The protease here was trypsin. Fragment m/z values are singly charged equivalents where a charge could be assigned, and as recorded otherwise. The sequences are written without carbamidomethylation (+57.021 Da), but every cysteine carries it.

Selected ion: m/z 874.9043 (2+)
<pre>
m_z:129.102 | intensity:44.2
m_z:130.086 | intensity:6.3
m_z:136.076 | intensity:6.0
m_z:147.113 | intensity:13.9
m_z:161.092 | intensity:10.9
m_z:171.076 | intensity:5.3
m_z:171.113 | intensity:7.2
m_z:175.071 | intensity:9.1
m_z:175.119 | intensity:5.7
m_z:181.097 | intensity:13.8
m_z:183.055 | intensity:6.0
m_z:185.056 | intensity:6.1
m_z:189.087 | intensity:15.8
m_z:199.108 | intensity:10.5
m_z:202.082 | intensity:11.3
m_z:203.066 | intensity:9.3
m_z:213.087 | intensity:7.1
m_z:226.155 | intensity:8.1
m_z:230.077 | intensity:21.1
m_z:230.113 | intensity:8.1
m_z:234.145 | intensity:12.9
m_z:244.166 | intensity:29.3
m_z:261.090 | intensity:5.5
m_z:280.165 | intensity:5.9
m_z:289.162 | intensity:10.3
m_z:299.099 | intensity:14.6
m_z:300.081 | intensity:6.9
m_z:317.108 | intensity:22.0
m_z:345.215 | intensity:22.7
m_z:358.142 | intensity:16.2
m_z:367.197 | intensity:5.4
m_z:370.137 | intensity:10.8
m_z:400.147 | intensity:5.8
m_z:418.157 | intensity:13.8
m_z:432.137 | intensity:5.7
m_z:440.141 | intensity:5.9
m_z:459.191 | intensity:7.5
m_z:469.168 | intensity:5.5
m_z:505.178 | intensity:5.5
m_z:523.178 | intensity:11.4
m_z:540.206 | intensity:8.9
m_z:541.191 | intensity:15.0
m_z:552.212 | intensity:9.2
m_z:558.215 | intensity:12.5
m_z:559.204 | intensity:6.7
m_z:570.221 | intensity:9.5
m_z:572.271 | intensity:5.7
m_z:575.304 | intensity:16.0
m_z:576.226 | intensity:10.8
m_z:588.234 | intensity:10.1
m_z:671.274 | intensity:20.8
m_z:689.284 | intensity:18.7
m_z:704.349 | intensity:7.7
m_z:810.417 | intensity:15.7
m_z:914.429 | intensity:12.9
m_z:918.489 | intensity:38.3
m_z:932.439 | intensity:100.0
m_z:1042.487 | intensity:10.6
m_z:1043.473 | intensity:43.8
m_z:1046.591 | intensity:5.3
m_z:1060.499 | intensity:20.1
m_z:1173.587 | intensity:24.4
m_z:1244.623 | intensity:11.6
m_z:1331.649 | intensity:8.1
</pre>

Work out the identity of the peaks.
y8	932.439
y1-H2O	129.102
y9-NH3	1043.473
y2	244.166
y10	1173.587
y3	345.215
int. SND	317.108
int. ND	230.077
y9	1060.499
int. PMETET	689.284
int. PME	358.142
y5	575.304
b2	189.087
int. SND-H2O	299.099
y1	147.113
b4	418.157
int. TP-H2O	181.097
b9	914.429
b6-H2O	558.215
y11	1244.623
int. SN	202.082
a2	161.092
b6	576.226
y9-H2O	1042.487
int. TP	199.108
int. PMETE	588.234
int. DS	203.066
int. DS-CO	175.071
y2-H2O	226.155
y12	1331.649
y6	704.349
int. PMET	459.191
int. TP-CO	171.113
b6-NH3	559.204
y1-NH3	130.086
int. DS-H2O	185.056
b4-H2O	400.147
int. ME	261.090
b2-H2O	171.076

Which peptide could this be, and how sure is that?
TSNDSAIQPMETETPK
Reliability: near certain, 99%
Alternative assignments: none found

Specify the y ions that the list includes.
y1, y2, y3, y5, y6, y8, y9, y10, y11 and y12.

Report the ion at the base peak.
The peak at m/z 932.439 is the ion y8, which here means the last 8 residues (PMETETPK), charge 1+.

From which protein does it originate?
Venom dipeptidyl peptidase 4 (LOC118273300, A0A9R0DQR8, Spodoptera frugiperda), residues 437 to 452 (shared; other genes: 1).